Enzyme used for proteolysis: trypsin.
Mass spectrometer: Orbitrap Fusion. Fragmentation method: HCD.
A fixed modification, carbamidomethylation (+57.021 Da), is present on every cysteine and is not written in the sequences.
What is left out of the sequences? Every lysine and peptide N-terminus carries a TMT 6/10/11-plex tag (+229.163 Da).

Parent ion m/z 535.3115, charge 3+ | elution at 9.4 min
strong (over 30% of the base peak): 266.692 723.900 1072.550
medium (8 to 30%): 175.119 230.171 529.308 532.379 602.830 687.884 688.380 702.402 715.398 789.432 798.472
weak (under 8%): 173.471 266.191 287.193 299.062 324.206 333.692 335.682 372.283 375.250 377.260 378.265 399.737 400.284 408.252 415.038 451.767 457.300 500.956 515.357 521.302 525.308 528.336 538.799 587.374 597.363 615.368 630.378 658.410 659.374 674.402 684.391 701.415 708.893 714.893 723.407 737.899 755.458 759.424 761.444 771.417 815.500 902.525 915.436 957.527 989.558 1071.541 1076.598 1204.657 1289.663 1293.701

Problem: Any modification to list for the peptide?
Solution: No, none.

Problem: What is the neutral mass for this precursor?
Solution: 1602.913 Da, found by subtracting 1.00728 from the m/z and multiplying the difference by 3.

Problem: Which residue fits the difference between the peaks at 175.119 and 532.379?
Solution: A gap of 357.260 fits lysine (K) with a TMT 6/10/11-plex tag, residue mass 357.258.

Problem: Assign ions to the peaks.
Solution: [(175.119, "y1"), (532.379, "y2"), (266.692, "y2^2"), (324.206, "y3^2"), (815.500, "y5"), (408.252, "y5^2"), (902.525, "y6"), (451.767, "y6^2"), (989.558, "y7"), (1076.598, "y8"), (538.799, "y8^2"), (1204.657, "y10"), (602.830, "y10^2"), (659.374, "y11^2"), (287.193, "b1"), (457.300, "b3"), (528.336, "b4"), (615.368, "b5"), (702.402, "b6"), (789.432, "b7"), (957.527, "b9"), (1072.550, "b10"), (515.357, "y2-NH3"), (630.378, "y3-NH3"), (701.415, "y4-NH3"), (798.472, "y5-NH3"), (399.737, "y5-NH3^2"), (597.363, "b5-H2O"), (684.391, "b6-H2O"), (771.417, "b7-H2O"), (372.283, "a2"), (587.374, "a5"), (674.402, "a6"), (529.308, "precursor-H2O^3"), (230.171, "cleaved tag")]

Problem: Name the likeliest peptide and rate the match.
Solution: GIGASSSPADKR, 99%

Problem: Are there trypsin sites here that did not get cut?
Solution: 1 altogether: after K11.

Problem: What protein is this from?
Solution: AB hydrolase-1 domain-containing protein (CHLRE_11g481250v5, A0A2K3D8Q3), residues 122 to 133.

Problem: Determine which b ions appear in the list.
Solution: b1, b3, b4, b5, b6, b7, b9 and b10.

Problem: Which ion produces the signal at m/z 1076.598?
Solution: The peak at m/z 1076.598 comes from y8, that is, the last 8 residues (SSSPADKR), charge 1+.